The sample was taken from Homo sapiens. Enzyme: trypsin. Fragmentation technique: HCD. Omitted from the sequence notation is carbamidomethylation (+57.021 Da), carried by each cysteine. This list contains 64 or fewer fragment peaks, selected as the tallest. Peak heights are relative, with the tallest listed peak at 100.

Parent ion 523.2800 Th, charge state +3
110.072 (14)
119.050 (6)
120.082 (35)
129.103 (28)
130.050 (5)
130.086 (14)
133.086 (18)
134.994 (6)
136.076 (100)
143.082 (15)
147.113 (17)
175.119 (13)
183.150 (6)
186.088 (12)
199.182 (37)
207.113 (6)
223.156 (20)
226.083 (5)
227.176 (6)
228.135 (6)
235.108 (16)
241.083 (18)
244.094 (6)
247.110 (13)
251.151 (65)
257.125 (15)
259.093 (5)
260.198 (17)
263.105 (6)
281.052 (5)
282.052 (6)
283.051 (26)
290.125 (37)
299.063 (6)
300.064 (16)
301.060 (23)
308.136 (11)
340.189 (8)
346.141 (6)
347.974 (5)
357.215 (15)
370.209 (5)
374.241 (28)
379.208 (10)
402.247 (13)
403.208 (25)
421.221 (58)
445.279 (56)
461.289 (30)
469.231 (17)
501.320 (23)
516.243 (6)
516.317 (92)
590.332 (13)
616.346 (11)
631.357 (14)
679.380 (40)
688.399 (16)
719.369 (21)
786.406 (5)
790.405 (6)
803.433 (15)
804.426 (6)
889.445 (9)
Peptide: (ac)-QHIPLEEYAANLK, probable, 90%
Modifications: acetylation on the N-terminus; Calculated mass: 1566.8042 Da; Precursor error: +8.9 ppm; Share of listed intensity explained: 68%; Protein match: Isoamyl acetate-hydrolyzing esterase 1 homolog (IAH1, Q2TAA2); Protein's organism: Homo sapiens
Annotation:
| m/z | ion |
|---|---|
| 110.072 | imm(H) |
| 129.103 | y1-H2O |
| 130.086 | y1-NH3 |
| 136.076 | imm(Y) |
| 143.082 | a1 |
| 147.113 | y1 |
| 186.088 | int(AN) |
| 207.113 | int(YA-CO) |
| 223.156 | int(HI-CO) |
| 228.135 | int(NL) |
| 235.108 | int(YA) |
| 241.083 | int(EE-H2O) |
| 251.151 | int(HI) |
| 257.125 | int(AAN) |
| 259.093 | int(EE) |
| 260.198 | y2 |
| 290.125 | b2-H2O |
| 308.136 | b2 |
| 340.189 | int(PLE) |
| 357.215 | y3-NH3 |
| 370.209 | int(AANL) |
| 374.241 | y3 |
| 403.208 | b3-H2O |
| 421.221 | b3 |
| 445.279 | y4 |
| 461.289 | int(HIPL) |
| 469.231 | int(PLEE) |
| 516.317 | y5 |
| 631.357 | b5 |
| 679.380 | y6 |
| 790.405 | y7-H2O |
| 889.445 | b7 |